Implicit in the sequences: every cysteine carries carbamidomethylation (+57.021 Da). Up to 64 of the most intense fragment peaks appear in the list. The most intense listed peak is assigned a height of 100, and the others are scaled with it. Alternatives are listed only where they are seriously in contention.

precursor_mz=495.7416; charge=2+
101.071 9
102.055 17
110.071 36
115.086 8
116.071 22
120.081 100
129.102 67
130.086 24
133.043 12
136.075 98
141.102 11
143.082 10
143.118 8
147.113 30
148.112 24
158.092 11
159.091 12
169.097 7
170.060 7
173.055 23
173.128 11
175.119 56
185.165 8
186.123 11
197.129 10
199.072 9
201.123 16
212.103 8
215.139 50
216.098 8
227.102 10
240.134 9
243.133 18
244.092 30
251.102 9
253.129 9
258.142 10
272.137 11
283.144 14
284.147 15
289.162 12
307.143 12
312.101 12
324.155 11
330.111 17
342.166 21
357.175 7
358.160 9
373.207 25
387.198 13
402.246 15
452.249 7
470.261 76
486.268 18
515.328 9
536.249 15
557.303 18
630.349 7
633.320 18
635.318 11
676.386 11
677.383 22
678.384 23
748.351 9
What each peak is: 147.11 = y(1); 373.21 = y(3); 470.26 = y(4); 633.32 = y(5); 748.35 = y(6); 243.13 = b(2); 358.16 = b(3); 129.10 = y(1)-18; 130.09 = y(1)-17; 258.14 = y(2)-18; 452.25 = y(4)-18; 215.14 = a(2); 324.16 = int. PPE; 102.06 = imm E; 136.08 = imm Y
Matches:
* LEDYPPEK [99%]
Molecular formula: C45H67N9O16
Backbone bonds with an ion: 5 of 7
Protein: NACHT, LRR and PYD domains-containing protein 3 (Nlrp3, Q8R4B8)
Organism: Mus musculus
Termini: one end was not made by the enzyme

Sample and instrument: The analysed material came from Mus musculus. The peptides come from proteins digested with trypsin. Mass spectrometer: Q Exactive HF. Fragmentation method: HCD.